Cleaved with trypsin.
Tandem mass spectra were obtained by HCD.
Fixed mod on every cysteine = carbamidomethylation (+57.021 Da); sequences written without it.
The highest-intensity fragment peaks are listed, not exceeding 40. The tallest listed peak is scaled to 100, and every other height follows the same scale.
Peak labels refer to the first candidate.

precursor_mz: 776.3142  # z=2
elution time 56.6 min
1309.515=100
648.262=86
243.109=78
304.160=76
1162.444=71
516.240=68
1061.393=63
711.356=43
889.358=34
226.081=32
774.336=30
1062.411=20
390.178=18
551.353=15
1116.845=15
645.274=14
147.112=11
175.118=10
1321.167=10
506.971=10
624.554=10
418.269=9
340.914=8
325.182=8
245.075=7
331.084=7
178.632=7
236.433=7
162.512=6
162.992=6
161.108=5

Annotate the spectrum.
1309.515 y11 | 243.109 b2 | 304.160 y2 | 1162.444 y10 | 516.240 y4 | 1061.393 y9 | 889.358 y7 | 226.081 b2-17 | 774.336 y6 | 390.178 b3 | 645.274 y5 | 175.118 y1 | 245.075 int(DE)

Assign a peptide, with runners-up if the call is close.
NQFTGN[Deamidated]DEEPDER
Confidence: almost certain, 98%
Could also be: -

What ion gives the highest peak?
m/z 1309.515 is identified as y11, representing the last 11 residues (FTGNDEEPDER), charge 1+.

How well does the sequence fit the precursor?
The calculated value is m/z 776.3133, and the resulting error is +1.1 ppm.

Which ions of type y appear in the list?
y1, y2, y4, y5, y6, y7, y9, y10 and y11.

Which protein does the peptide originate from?
AAA family ATPase (AZI87_07965, A0A161PFA4, Bdellovibrio bacteriovorus), residues 563 to 575; number of other genes with the same peptide: 3.